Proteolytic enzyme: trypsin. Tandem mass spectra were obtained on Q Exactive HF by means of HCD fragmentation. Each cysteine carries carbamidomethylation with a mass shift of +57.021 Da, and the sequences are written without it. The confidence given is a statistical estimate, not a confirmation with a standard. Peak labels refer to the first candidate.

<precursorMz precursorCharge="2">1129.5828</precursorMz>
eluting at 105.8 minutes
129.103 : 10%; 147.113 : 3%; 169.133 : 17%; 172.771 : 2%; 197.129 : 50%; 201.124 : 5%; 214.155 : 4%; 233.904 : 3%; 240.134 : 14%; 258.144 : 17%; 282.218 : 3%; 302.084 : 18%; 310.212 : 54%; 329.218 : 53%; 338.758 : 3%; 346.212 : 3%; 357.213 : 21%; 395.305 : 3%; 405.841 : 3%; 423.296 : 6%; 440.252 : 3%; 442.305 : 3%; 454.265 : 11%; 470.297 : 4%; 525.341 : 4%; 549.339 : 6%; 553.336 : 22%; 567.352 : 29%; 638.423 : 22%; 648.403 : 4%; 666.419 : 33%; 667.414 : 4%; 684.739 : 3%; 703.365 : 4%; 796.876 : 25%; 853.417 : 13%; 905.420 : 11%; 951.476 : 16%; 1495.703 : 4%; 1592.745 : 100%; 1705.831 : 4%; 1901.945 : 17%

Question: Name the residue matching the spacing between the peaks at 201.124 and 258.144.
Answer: The observed gap, 57.020, agrees with the residue mass of glycine (G), 57.021.

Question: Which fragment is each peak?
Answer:
y1-H2O	129.103
y1	147.113
int VP-CO	169.133
int VP	197.129
b2	201.124
b3-H2O	240.134
b3	258.144
int PVI	310.212
a4	329.218
y3	346.212
b4	357.213
b5	454.265
a6	525.341
b6	553.336
a7	638.423
b7-H2O	648.403
b7	666.419
y6	703.365
y15^2+	796.876
y16^2+	853.417
y8	905.420
y18^2+	951.476
y14	1495.703
y15	1592.745
y16	1705.831
y18	1901.945

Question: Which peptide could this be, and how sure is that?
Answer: LSGVPVIPGSEGFISDVEEAQK
Probability: 0.99

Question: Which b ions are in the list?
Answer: b2, b3, b4, b5, b6 and b7.

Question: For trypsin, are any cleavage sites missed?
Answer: Zero missed sites.